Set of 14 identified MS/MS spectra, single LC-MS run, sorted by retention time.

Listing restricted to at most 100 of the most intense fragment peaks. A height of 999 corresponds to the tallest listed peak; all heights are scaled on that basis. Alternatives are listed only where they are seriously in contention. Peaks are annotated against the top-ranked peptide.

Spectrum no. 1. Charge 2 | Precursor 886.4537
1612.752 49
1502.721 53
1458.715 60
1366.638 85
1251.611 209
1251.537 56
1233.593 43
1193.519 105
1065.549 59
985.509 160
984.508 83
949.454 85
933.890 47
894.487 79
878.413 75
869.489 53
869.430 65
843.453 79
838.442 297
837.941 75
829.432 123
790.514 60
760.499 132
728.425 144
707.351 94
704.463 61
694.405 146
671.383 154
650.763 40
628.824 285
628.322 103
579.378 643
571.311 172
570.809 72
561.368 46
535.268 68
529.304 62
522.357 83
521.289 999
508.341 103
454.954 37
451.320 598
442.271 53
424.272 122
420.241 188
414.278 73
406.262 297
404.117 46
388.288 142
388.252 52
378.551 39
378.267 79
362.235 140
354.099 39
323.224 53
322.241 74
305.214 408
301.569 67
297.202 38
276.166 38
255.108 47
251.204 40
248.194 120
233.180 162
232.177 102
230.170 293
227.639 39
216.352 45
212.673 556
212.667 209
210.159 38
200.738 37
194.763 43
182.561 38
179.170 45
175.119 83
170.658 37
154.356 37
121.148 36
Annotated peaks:
ion	m/z
y1 +K[+304.2071]	451.320
y2 +A	522.357
y3 +G	579.378
y4 +D	694.405
y6 +AE	894.487
y8 +GN	1065.549
y10 +GE	1251.611
y11 +D	1366.638
b1 +[+304.2071]-T	406.262
b2 +D	521.289
b4 +GE	707.351
b6 +GN	878.413
b7 +A	949.454
b9 +ED	1193.519
y3-H2O	561.368
y10-H2O	1233.593
a1	378.267
intact tag	305.214
Likeliest peptide: [+304.2071]-TDGEGNAEDGAK[+304.2071]
Reliability: 99%
Monoisotopic mass: 1770.8881 Da
Bonds covered: 9 of 11

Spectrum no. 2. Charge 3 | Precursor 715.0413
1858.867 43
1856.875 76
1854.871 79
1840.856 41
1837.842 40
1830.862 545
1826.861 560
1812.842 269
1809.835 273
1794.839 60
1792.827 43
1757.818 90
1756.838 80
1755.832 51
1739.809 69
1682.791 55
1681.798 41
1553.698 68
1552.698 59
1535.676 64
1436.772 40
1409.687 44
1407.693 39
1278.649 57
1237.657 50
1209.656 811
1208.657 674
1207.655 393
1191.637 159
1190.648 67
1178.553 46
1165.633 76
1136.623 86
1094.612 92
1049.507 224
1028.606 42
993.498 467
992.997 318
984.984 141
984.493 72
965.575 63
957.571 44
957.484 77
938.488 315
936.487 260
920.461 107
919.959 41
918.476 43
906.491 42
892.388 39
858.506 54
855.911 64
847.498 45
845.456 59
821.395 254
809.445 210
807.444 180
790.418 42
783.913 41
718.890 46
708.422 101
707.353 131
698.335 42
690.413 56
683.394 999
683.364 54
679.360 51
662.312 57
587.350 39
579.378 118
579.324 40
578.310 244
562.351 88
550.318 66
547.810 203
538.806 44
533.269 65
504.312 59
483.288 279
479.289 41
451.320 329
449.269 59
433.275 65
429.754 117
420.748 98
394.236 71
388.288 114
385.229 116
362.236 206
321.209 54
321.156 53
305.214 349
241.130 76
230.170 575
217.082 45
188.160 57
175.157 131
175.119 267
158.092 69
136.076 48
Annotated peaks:
ion	m/z
y1 +K[+304.2071]	451.320
y2 +Q	579.378
y3 +E	708.422
y5 +TR	965.575
y5 2+	483.288
y6 +E	1094.612
y6 2+	547.810
y9 +NLD	1436.772
y9 2+	718.890
b1 +[+304.2071]-G	362.236
b2 +S	449.269
b3 +E	578.310
b4 +E	707.353
b5 +N	821.395
b7 +LD	1049.507
b8 +E	1178.553
y2-NH3	562.351
y3-H2O	690.413
y4-NH3	847.498
y6-H2O 2+	538.806
y7-H2O	1191.637
a3	550.318
a4	679.360
intact tag	305.214
Likeliest peptide: [+304.2071]-GSEENLDETREQK[+304.2071]
Reliability: 99%
Monoisotopic mass: 2142.1050 Da
Bonds covered: 10 of 12

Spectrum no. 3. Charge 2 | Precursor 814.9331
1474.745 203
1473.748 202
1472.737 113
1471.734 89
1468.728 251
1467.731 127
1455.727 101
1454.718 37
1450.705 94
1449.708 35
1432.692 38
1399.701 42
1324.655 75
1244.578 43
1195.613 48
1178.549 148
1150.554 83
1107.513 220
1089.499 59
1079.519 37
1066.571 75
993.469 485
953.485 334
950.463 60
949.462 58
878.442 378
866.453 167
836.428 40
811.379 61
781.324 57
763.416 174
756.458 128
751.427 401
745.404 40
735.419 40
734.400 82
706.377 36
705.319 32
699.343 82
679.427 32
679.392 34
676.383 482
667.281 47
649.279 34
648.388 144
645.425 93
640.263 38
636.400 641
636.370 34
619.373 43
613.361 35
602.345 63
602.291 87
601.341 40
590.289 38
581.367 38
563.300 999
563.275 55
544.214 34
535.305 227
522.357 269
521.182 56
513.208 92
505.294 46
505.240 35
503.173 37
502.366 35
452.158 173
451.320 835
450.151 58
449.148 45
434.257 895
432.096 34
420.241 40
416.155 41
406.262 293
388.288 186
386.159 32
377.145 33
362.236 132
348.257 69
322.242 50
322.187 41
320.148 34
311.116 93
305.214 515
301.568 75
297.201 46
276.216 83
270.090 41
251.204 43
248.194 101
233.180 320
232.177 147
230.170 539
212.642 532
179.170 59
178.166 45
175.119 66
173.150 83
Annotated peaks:
ion	m/z
y1 +K[+304.2071]	451.320
y2 +A	522.357
y3 +N	636.400
y4 +D	751.427
y5 +D	866.453
y6 +S	953.485
y7 +I	1066.571
y8 +E	1195.613
b1 +[+304.2071]-E	434.257
b2 +E	563.300
b3 +I	676.383
b4 +S	763.416
b5 +D	878.442
b6 +D	993.469
b7 +N	1107.513
b8 +A	1178.549
y3-NH3	619.373
y4-NH3	734.400
b4-H2O	745.404
b7-H2O	1089.499
a1	406.262
a2	535.305
a3	648.388
a4	735.419
a7	1079.519
a8	1150.554
intact tag	305.214
Likeliest peptide: [+304.2071]-EEISDDNAK[+304.2071]
Reliability: 99%
Monoisotopic mass: 1627.8550 Da
Bonds covered: 8 of 8

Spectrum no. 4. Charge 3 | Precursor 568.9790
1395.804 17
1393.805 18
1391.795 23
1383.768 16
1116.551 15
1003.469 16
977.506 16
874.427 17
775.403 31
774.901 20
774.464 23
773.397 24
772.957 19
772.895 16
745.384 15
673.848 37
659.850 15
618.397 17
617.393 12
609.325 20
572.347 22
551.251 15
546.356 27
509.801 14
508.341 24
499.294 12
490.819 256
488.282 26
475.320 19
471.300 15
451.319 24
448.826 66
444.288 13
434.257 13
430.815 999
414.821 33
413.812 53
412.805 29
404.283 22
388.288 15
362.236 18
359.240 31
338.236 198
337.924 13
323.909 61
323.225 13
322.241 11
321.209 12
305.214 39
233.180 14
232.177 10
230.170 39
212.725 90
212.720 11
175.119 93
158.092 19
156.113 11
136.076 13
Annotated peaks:
ion	m/z
y1 +R	175.119
y3 +AL	359.240
y4 +E	488.282
y6 +QE	745.384
y7 +E	874.427
y8 +E	1003.469
y9 +L	1116.551
b7 2+	609.325
b8 2+ +E	673.848
y1-NH3	158.092
b2-NH3	572.347
intact tag	305.214
Likeliest peptide: [+304.2071]-RQLEEQEEALR
Reliability: 90%
Monoisotopic mass: 1703.9127 Da
Bonds covered: 7 of 10

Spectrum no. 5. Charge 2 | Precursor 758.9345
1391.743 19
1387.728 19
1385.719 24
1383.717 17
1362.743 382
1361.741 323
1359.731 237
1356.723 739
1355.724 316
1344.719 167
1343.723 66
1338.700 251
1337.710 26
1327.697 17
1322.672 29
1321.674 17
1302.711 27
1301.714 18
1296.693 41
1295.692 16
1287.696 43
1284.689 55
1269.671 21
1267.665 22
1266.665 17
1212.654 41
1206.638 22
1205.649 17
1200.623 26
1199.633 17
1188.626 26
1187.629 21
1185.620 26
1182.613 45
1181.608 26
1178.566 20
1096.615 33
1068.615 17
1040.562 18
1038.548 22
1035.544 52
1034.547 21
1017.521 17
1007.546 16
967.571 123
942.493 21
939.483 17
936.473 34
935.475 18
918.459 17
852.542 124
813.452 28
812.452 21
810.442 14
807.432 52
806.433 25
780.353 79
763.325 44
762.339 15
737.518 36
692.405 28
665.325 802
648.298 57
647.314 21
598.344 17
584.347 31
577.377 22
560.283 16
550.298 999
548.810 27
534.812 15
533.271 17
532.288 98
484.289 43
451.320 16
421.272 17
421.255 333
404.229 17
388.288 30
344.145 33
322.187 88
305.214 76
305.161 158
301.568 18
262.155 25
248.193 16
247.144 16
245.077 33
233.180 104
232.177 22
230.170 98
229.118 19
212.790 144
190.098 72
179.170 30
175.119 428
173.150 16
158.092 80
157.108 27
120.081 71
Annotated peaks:
ion	m/z
y1 +R	175.119
y2 +F	322.187
y3 +V	421.255
y4 +E	550.298
y5 +D	665.325
y6 +D	780.353
b1 +[+304.2071]-K[+304.2071]	737.518
b2 +D	852.542
b3 +D	967.571
b4 +E	1096.615
b4 2+	548.810
b5 2+ +V	598.344
y1-H2O	157.108
y1-NH3	158.092
y2-NH3	305.161
y3-NH3	404.229
y4-H2O	532.288
y4-NH3	533.271
y5-H2O	647.314
y5-NH3	648.298
y6-H2O	762.339
y6-NH3	763.325
a4	1068.615
int(EV)	229.118
int(DE)	245.077
int(VF)	247.144
int(DEV)	344.145
imm F	120.081
intact tag	305.214
Likeliest peptide: [+304.2071]-K[+304.2071]DDEVFR
Reliability: 99%
Monoisotopic mass: 1515.8542 Da
Bonds covered: 6 of 6

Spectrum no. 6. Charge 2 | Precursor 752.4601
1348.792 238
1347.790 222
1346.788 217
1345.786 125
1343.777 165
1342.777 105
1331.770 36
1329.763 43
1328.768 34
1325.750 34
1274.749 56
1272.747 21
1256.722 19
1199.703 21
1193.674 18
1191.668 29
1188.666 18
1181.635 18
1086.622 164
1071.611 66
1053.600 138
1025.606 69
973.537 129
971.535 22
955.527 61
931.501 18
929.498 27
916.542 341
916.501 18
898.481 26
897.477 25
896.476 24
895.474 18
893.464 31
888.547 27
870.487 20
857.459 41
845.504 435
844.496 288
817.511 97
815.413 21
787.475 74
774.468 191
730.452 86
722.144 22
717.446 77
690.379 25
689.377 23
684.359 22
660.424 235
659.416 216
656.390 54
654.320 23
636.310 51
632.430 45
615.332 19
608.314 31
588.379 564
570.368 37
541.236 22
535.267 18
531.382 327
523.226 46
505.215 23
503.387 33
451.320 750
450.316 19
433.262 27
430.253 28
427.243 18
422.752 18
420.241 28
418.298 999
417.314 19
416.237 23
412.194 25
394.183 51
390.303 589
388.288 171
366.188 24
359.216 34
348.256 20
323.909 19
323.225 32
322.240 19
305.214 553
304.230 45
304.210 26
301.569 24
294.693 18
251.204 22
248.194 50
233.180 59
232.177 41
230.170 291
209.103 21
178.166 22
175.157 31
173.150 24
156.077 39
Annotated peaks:
ion	m/z
y1 +K[+304.2071]	451.320
y2 +H	588.379
y3 +A	659.416
y4 +A	730.452
y5 +G	787.475
y6 +G	844.496
y6 2+	422.752
y7 +E	973.537
y8 +I	1086.622
b1 +[+304.2071]-I	418.298
b2 +I	531.382
b3 +E	660.424
b4 +G	717.446
b5 +G	774.468
b6 +A	845.504
b7 +A	916.542
b8 +H	1053.600
y2-H2O	570.368
y7-H2O	955.527
a1	390.303
a2	503.387
a3	632.430
a6	817.511
a7	888.547
a8	1025.606
int(AH)	209.103
intact tag	305.214
Likeliest peptide: [+304.2071]-IIEGGAAHK[+304.2071]
Reliability: 99%
Monoisotopic mass: 1502.9066 Da
Bonds covered: 8 of 8

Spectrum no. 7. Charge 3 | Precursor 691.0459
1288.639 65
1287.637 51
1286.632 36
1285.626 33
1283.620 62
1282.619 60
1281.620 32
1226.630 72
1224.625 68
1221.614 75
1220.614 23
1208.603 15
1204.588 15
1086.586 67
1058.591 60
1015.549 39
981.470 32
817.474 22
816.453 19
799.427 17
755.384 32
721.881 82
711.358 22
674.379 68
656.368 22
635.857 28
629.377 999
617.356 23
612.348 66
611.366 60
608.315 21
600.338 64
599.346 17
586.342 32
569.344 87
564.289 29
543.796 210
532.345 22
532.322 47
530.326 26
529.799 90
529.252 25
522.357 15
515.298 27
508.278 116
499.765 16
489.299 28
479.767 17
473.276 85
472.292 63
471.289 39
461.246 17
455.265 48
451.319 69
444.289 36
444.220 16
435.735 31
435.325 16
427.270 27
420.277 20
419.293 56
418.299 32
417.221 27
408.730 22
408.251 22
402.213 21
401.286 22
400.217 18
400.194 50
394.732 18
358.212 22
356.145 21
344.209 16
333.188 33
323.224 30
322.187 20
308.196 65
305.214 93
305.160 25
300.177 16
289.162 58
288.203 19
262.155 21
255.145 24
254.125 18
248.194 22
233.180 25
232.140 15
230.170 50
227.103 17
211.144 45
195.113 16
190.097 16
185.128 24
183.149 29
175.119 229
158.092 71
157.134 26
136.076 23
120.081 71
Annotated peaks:
ion	m/z
y1 +R	175.119
y2 +F	322.187
y4 +PL	532.322
y5 +P	629.377
b3 2+ +[+304.2071]-RPE	344.209
b4 +E	816.453
b4 2+	408.730
b6 2+ +AA	479.767
b7 +G	1015.549
b7 2+	508.278
b8 +A	1086.586
b8 2+	543.796
b9 2+ +L	600.338
b10 2+ +A	635.857
b12 2+ +GD	721.881
y1-NH3	158.092
y2-NH3	305.160
y4-NH3	515.298
y5-NH3	612.348
b4-NH3	799.427
b4-NH3 2+	400.217
b5-NH3 2+	435.735
b7-NH3 2+	499.765
a8	1058.591
int(AL-CO)	157.134
int(PL-CO)	183.149
int(AL)	185.128
int(PP)	195.113
int(PL)	211.144
int(PE)	227.103
int(PPL)	308.196
int(PEE)	356.145
int(PLF)	358.212
int(PPLF)	455.265
imm F	120.081
intact tag	305.214
Likeliest peptide: [+304.2071]-RPEEAAGALAGDPPLFR
Reliability: 99%
Monoisotopic mass: 2070.1183 Da
Bonds covered: 11 of 16

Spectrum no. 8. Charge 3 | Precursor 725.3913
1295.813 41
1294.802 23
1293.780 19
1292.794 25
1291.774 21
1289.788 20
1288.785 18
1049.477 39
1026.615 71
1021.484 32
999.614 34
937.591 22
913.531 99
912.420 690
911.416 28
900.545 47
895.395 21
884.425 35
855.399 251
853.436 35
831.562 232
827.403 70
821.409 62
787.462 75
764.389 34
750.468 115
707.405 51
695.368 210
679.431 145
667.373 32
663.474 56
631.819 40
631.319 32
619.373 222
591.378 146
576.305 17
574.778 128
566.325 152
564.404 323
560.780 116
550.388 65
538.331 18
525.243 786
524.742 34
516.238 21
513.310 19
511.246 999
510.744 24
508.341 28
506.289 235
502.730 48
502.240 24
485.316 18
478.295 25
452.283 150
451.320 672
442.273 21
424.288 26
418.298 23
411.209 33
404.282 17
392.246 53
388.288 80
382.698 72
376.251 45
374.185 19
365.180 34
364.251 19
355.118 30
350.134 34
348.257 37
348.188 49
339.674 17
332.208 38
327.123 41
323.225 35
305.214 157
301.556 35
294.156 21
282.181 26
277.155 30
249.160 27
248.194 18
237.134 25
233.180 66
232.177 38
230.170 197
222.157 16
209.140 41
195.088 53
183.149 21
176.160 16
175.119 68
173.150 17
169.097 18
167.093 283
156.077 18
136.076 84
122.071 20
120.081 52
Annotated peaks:
ion	m/z
y1 +K[+304.2071]	451.320
y2 +I	564.404
y3 +D	679.431
y4 +A	750.468
y5 +Y	913.531
y6 +L	1026.615
b1 +[+304.2071]-F	452.283
b2 +N	566.325
b3 +E	695.368
b4 +C[+57.0215]	855.399
b5 +G	912.420
b6 +H	1049.477
b6 2+	525.243
b7 2+ +V	574.778
b8 2+ +L	631.319
b5-NH3	895.395
b6-H2O 2+	516.238
a1	424.288
a2	538.331
a3	667.373
a4	827.403
a5	884.425
a6	1021.484
int(GH-CO)	167.093
int(GH)	195.088
int(HV-CO)	209.140
int(HV)	237.134
int(LY-CO)	249.160
int(LY)	277.155
int(GHV)	294.156
int(YAD)	350.134
int(C[+57.0215]GH)	355.118
imm F	120.081
imm Y	136.076
intact tag	305.214
b8 2+ iso1	631.819
Likeliest peptide: [+304.2071]-FNEC[+57.0215]GHVLYADIK[+304.2071]
Reliability: 99%
Monoisotopic mass: 2173.1487 Da
Bonds covered: 12 of 12

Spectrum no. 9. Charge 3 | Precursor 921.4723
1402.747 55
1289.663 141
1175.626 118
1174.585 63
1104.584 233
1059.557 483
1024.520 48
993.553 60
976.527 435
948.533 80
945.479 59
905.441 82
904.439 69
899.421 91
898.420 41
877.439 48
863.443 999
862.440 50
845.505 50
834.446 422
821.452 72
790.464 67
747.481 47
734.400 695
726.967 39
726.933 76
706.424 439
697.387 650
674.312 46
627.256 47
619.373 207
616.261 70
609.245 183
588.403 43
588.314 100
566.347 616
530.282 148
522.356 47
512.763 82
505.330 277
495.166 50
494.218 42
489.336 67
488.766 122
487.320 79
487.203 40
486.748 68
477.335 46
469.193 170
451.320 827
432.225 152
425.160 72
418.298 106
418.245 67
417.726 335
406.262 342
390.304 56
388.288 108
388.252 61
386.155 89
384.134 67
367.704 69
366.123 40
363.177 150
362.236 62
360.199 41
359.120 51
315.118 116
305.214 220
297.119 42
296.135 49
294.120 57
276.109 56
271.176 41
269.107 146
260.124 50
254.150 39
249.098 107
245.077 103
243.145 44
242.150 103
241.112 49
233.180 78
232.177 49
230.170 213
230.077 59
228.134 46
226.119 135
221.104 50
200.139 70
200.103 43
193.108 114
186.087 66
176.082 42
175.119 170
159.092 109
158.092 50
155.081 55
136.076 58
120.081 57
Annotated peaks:
ion	m/z
y1 +K[+304.2071]	451.320
y2 +D	566.347
y3 +M	697.387
y4 +H	834.446
y4 2+	417.726
y6 +PQ	1059.557
y6 2+	530.282
y7 +D	1174.585
b1 +[+304.2071]-T	406.262
b2 +V	505.330
b3 +N	619.373
b4 +D	734.400
b5 +E	863.443
b6 +L	976.527
b7 +Q	1104.584
b8 +A	1175.626
b9 +N	1289.663
b10 +I	1402.747
y5-NH3	945.479
b2-H2O	487.320
b15-H2O 2+	1024.520
a2	477.335
a6	948.533
int(AN-CO)	158.092
int(AN)	186.087
int(QA)	200.103
int(NI-CO)	200.139
int(PQ)	226.119
int(NI)	228.134
int(ND)	230.077
int(HM-CO)	241.112
int(LQ)	242.150
int(DE)	245.077
int(HM)	269.107
int(NDE)	359.120
int(PQH)	363.177
int(HMD)	384.134
int(PQHM)	494.218
int(PQHMD)	609.245
imm W	159.092
intact tag	305.214
Likeliest peptide: [+304.2071]-TVNDELQANIWDPQHMDK[+304.2071]
Reliability: 99%
Monoisotopic mass: 2761.3991 Da
Bonds covered: 16 of 17

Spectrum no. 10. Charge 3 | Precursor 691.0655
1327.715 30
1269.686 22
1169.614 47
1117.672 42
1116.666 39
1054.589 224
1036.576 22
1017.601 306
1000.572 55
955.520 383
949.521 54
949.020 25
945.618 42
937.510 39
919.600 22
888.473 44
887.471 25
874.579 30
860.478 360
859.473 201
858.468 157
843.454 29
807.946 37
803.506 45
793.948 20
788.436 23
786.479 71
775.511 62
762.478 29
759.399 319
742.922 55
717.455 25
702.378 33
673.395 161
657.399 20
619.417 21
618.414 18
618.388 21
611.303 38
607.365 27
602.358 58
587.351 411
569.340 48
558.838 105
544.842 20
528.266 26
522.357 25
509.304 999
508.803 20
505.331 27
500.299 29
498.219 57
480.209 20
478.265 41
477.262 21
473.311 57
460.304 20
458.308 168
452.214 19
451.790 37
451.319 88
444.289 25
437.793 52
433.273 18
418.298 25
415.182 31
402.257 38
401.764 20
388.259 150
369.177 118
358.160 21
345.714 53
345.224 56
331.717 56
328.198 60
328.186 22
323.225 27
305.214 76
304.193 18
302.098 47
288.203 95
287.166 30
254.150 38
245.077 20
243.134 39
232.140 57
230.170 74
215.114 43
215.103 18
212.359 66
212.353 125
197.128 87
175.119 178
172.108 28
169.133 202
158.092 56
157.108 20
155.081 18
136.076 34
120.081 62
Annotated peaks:
ion	m/z
y1 +R	175.119
y2 +G	232.140
y3 +L	345.224
y4 +L	458.308
y5 +E	587.351
y6 +D	702.378
y7 +G	759.399
y8 +V	858.468
y9 +P	955.520
y9 2+	478.265
y10 +V	1054.589
y11 +D	1169.614
b4 2+	345.714
b5 +I	803.506
b5 2+	402.257
b6 2+ +V	451.790
b7 +D	1017.601
b7 2+	509.304
b8 +V	1116.666
b8 2+	558.838
b9 2+ +P	607.365
b12 2+ +VGD	742.922
y1-H2O	157.108
y1-NH3	158.092
y2-NH3	215.114
y3-NH3	328.198
y5-H2O	569.340
y9-H2O	937.510
y10-H2O	1036.576
b3-NH3	602.358
b4-NH3	673.395
b5-NH3	786.479
b7-NH3	1000.572
b7-H2O 2+	500.299
a5	775.511
int(VP-CO)	169.133
int(VP)	197.128
int(VD)	215.103
int(EL)	243.134
int(DE)	245.077
int(PVG)	254.150
int(GDE)	302.098
int(IVD)	328.186
int(DEL)	358.160
int(PVGD)	369.177
int(GDEL)	415.182
int(PVGDE)	498.219
int(PVGDEL)	611.303
intact tag	305.214
b8 iso1	1117.672
Likeliest peptide: [+304.2071]-RTGAIVDVPVGDELLGR
Reliability: 99%
Monoisotopic mass: 2070.1758 Da
Bonds covered: 13 of 16

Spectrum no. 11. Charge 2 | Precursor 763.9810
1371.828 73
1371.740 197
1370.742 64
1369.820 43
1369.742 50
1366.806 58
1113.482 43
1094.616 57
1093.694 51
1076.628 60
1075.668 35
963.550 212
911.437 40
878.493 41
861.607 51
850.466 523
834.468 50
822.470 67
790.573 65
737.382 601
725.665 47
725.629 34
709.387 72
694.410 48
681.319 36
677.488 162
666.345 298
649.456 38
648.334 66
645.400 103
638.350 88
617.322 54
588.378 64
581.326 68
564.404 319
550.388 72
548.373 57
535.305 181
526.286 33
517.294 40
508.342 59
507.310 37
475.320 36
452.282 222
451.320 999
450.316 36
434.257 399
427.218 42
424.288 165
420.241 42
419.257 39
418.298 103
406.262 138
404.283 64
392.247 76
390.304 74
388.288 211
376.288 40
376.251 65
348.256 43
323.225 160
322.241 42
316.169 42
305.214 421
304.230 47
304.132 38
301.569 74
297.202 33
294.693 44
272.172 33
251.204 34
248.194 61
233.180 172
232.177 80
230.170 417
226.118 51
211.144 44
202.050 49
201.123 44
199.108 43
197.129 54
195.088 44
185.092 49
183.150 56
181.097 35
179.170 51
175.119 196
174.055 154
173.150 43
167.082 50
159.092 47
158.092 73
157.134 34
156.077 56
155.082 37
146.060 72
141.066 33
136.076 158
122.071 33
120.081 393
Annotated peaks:
ion	m/z
y1 +K[+304.2071]	451.320
y2 +L	564.404
y3 +I	677.488
y4 +L	790.573
y5 +A	861.607
y7 +TM	1093.694
b1 +[+304.2071]-E	434.257
b2 +T	535.305
b3 +M	666.345
b4 +A	737.382
b5 +L	850.466
b6 +I	963.550
b7 +L	1076.628
b2-H2O	517.294
b3-H2O	648.334
a1	406.262
a2	507.310
a3	638.350
a4	709.387
a5	822.470
int(TMA)	304.132
int(MAL)	316.169
intact tag	305.214
Likeliest peptide: [+304.2071]-ETMALILK[+304.2071]
Reliability: 99%
Monoisotopic mass: 1525.9399 Da
Bonds covered: 7 of 7

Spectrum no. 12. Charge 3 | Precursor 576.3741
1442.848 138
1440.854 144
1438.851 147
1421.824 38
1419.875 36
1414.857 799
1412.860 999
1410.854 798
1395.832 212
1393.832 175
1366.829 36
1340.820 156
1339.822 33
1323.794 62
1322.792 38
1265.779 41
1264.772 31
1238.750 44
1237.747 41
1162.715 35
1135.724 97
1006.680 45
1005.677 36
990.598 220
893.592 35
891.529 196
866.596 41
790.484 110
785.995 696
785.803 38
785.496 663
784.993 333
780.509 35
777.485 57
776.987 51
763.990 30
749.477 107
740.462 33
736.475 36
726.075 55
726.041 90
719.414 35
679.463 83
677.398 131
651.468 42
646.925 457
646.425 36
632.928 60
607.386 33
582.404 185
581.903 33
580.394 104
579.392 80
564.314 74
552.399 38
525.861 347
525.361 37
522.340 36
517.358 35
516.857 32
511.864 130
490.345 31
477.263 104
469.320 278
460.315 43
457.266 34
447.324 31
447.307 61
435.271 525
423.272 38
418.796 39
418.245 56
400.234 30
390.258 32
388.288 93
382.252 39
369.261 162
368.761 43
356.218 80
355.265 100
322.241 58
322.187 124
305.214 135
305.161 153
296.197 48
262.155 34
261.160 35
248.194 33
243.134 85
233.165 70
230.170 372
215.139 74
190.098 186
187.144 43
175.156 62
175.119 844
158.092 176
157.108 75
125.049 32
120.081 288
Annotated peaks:
ion	m/z
y1 +R	175.119
y2 +F	322.187
y3 +L	435.271
y4 +E	564.314
y5 +L	677.398
y6 +I	790.484
y7 +T	891.529
y8 +V	990.598
b1 2+ +[+304.2071]-K[+304.2071]	369.261
b2 2+ +V	418.796
b3 2+ +T	469.320
b4 2+ +I	525.861
b5 2+ +L	582.404
b6 2+ +E	646.925
y1-H2O	157.108
y1-NH3	158.092
y2-NH3	305.161
y3-NH3	418.245
b3-H2O 2+	460.315
b4-H2O 2+	516.857
int(ILE)	356.218
int(TILE)	457.266
imm F	120.081
intact tag	305.214
b4-H2O 2+ iso1	517.358
Likeliest peptide: [+304.2071]-K[+304.2071]VTILELFR
Reliability: 99%
Monoisotopic mass: 1726.1002 Da
Bonds covered: 8 of 8

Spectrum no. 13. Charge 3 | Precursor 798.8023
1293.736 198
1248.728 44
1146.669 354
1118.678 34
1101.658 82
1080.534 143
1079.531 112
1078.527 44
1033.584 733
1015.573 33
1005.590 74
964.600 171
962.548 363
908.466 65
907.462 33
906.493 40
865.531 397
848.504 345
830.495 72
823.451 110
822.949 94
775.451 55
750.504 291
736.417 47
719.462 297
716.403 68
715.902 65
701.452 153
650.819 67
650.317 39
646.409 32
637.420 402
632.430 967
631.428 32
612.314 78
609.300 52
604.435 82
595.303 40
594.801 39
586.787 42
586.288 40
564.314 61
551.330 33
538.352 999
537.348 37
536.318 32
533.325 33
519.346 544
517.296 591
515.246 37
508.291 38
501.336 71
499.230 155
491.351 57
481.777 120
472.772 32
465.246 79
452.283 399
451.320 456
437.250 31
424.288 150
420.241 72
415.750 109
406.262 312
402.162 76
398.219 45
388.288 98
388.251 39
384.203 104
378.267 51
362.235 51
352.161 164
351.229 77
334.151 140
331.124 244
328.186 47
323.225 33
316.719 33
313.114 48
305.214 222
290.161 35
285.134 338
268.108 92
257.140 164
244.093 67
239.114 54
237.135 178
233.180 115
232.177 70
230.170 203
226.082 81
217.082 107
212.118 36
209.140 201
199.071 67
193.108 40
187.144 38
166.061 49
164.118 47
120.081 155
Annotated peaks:
ion	m/z
y1 +K[+304.2071]	451.320
y2 +S	538.352
y3 +V	637.420
y4 +L	750.504
y5 +D	865.531
y6 +V	964.600
y7 +H	1101.658
y7 2+	551.330
y8 +F	1248.728
b1 +[+304.2071]-T	406.262
b2 +L	519.346
b3 +I	632.430
b4 +S	719.462
b5 +E	848.504
b6 +N	962.548
b7 +A	1033.584
b8 +I	1146.669
b9 +F	1293.736
b10 2+ +H	715.902
b12 2+ +VD	822.949
b2-H2O	501.336
b4-H2O	701.452
b5-H2O	830.495
b7-H2O	1015.573
a1	378.267
a2	491.351
a3	604.435
a7	1005.590
a8	1118.678
int(SE-H2O)	199.071
int(HV-CO)	209.140
int(SE)	217.082
int(EN-H2O)	226.082
int(HV)	237.135
int(EN)	244.093
int(FH-CO)	257.140
int(FH)	285.134
int(SEN-H2O)	313.114
int(VDL)	328.186
int(SEN)	331.124
int(HVD)	352.161
int(FHV)	384.203
int(IFH)	398.219
int(SENA)	402.162
int(HVDL)	465.246
int(FHVD)	499.230
imm F	120.081
intact tag	305.214
b10 2+ iso1	716.403
b12 2+ iso1	823.451
Likeliest peptide: [+304.2071]-TLISENAIFHVDLVSK[+304.2071]
Reliability: 99%
Monoisotopic mass: 2393.3815 Da
Bonds covered: 15 of 15

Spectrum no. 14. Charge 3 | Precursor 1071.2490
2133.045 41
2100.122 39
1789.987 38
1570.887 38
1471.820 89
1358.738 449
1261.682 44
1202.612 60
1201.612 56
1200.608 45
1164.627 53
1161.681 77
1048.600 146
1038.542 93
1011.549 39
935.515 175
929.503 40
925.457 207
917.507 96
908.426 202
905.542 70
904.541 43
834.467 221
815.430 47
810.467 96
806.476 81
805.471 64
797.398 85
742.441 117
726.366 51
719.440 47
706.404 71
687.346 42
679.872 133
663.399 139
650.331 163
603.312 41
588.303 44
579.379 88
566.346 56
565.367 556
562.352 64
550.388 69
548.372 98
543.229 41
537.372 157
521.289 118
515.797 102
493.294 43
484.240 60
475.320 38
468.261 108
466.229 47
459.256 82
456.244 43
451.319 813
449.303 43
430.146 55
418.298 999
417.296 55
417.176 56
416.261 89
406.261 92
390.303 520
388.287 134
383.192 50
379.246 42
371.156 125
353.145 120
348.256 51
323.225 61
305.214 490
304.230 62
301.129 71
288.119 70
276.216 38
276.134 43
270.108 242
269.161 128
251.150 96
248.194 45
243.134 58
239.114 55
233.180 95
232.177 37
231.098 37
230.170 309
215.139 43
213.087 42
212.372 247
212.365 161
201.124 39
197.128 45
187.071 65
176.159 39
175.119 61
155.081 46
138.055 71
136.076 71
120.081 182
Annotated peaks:
ion	m/z
y1 +K[+304.2071]	451.319
y2 +D	566.346
y3 +P	663.399
y4 +F	810.467
b1 +[+304.2071]-I	418.298
b2 +F	565.367
b4 +PG	719.440
b5 +D	834.467
b6 +T	935.515
b7 +I	1048.600
b8 +L	1161.681
b14	1789.987
y7-CH4SO	1164.627
y8-CH4SO	1261.682
y9-CH4SO	1358.738
y10-CH4SO	1471.820
y11-CH4SO	1570.887
y16-CH4SO	2100.122
b6-H2O	917.507
a1	390.303
a2	537.372
a5	806.476
int(PGD)	270.108
int(ETG)	288.119
int(PGDT)	371.156
int(FPGD)	417.176
int(PGDTI)	484.240
imm F	120.081
intact tag	305.214
Likeliest peptide: [+304.2071]-IFPGDTILETGEVIPPM[+15.9949]RDFPDK[+304.2071]
Reliability: 99%
Monoisotopic mass: 3210.7132 Da
Bonds covered: 12 of 22

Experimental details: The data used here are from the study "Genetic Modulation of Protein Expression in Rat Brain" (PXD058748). Sample origin: Rattus norvegicus. The sample: material: whole brain. Protein digestion was performed with trypsin. MS/MS on Orbitrap Fusion, fragmentation by HCD.